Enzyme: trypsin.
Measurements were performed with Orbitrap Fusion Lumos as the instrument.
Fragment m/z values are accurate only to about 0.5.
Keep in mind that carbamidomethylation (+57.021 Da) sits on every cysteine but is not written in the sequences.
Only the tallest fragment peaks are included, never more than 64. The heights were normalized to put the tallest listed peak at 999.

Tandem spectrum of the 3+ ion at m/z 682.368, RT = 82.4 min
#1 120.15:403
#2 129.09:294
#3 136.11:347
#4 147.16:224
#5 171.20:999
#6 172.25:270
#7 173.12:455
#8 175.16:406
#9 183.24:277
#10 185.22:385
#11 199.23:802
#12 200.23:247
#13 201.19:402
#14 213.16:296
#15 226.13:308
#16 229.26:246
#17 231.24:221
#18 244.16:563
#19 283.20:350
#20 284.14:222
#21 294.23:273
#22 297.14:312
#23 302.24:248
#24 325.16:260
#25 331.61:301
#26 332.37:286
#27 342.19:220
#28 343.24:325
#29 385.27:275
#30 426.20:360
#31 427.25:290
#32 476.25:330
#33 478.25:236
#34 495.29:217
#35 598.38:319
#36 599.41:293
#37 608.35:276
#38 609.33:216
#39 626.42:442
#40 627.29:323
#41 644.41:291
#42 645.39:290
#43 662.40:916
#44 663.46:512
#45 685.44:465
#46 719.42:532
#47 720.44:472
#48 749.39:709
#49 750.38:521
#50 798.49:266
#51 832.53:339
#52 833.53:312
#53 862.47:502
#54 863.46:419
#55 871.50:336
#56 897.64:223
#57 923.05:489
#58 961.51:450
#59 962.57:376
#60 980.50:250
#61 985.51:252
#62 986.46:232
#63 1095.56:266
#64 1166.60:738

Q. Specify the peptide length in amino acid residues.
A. 20 residues.

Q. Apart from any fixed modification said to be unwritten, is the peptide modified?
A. Yes. Present: oxidation on M19.

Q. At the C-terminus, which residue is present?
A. It is lysine (K).

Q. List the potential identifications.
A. ENVTSIIGNGVVLSPSALM[+15.9949]K
Confidence in the match: 0.99

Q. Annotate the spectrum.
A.
- y1, 147.16
- y2, 294.23
- y4, 478.25
- y5++, 283.20
- y6, 662.40
- y7, 749.39
- y8, 862.47
- y9, 961.51
- b2, 244.16
- b3, 343.24
- b6, 644.41
- b10, 985.51
- y1-H2O, 129.09
- b2-H2O, 226.13
- b3-H2O, 325.16
- b4-H2O, 426.20
- y6 isotope, 663.46

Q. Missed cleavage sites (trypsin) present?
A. No.

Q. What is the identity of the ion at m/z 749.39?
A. m/z 749.39 is labelled y7, which refers to the last 7 residues (SPSALMK), charge 1+.

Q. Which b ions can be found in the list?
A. b2, b3, b6 and b10.

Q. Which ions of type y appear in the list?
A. y1, y2, y4, y5, y6, y7, y8 and y9.